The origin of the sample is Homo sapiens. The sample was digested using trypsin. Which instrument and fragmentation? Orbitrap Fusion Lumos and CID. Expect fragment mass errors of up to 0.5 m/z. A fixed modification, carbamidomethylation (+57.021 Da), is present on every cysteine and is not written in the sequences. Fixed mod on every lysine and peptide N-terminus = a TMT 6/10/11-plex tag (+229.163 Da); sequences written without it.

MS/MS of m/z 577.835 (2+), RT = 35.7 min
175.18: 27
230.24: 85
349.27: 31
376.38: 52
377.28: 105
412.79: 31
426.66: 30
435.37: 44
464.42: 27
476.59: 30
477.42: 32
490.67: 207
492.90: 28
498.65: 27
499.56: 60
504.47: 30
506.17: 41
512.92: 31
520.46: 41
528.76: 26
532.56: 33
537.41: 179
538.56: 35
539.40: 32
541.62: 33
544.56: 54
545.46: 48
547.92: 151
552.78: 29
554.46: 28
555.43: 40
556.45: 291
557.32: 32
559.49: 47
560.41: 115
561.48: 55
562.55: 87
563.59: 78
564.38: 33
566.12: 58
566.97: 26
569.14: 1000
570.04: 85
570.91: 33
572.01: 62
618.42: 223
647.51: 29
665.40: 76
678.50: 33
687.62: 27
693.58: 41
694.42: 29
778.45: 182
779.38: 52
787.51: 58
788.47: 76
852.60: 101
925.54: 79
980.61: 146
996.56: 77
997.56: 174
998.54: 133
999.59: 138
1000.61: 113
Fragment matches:
175.18: y1
349.27: a1
377.28: b1
537.41: y4
538.56: y4 M+1
569.14: precursor-H2O++
618.42: b3
665.40: y5
778.45: y6
779.38: y6 M+1
852.60: b5
980.61: b6
Interpretation: FLQPHQR, probability 0.95
Calculated monoisotopic mass: 1153.6559 Da; Explained intensity: 40%; Bonds covered: 5 of 6; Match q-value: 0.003; Taxon: Homo sapiens; Observed mass: 1153.655 Da